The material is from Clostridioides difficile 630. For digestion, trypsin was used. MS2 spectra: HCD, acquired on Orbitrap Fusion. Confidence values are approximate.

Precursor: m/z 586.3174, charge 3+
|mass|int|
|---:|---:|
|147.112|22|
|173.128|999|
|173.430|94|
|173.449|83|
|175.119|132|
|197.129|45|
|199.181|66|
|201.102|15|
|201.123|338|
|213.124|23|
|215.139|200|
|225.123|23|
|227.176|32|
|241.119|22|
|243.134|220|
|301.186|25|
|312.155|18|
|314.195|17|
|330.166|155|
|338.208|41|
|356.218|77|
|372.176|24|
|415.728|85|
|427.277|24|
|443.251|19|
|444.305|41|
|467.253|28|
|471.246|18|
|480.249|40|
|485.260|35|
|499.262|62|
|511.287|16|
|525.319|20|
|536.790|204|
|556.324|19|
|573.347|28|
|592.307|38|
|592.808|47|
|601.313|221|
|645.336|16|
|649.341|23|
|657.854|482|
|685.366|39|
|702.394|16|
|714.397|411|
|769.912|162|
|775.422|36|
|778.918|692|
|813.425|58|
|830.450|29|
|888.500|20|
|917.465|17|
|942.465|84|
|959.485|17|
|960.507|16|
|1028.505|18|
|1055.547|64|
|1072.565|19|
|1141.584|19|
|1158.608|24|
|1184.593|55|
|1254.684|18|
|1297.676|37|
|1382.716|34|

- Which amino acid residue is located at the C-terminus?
  That is arginine (R).

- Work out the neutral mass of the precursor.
  (m/z − 1.00728) × 3 = 1755.930 Da.

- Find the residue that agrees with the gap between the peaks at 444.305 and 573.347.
  The spacing of 129.042 matches glutamate (E), whose residue mass is 129.043.

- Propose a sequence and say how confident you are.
  SLEILELEQEEIRR
ID confidence: 99%
Not ruled out: nothing close

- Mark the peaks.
  173.13 = a2, 175.12 = y1, 199.18 = internal IL-CO, 201.12 = b2, 215.14 = internal LE-CO, 225.12 = internal LE-H2O, 227.18 = internal IL, 243.13 = internal LE, 312.16 = b3-H2O, 314.20 = y2-NH3, 330.17 = b3, 338.21 = internal LEI-H2O, 356.22 = internal LEI, 372.18 = internal ELE, 415.73 = y6++, 427.28 = y3-NH3, 443.25 = b4, 444.31 = y3, 471.25 = y7-H2O++, 480.25 = y7++, 485.26 = internal EILE, 536.79 = y8++, 573.35 = y4, 592.31 = y9-H2O++, 592.81 = y9-H2O++ M+1, 601.31 = y9++, 649.34 = y10-NH3++, 657.85 = y10++, 702.39 = y5, 714.40 = y11++, 769.91 = y12-H2O++, 778.92 = y12++, 813.43 = y6-NH3, 830.45 = y6, 942.47 = y7-NH3, 959.49 = y7, 1072.57 = y8, 1297.68 = y10-NH3

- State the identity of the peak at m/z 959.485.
  Ion: y7. m/z: 959.485. Corresponds to the last 7 residues (EQEEIRR), charge 1+.

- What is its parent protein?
  Tetracycline resistance protein Tn5397 (tetM, Q188V1), residues 194 to 207.

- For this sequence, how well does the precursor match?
  Referenced to the computed m/z of 586.3195, the error is -3.6 ppm.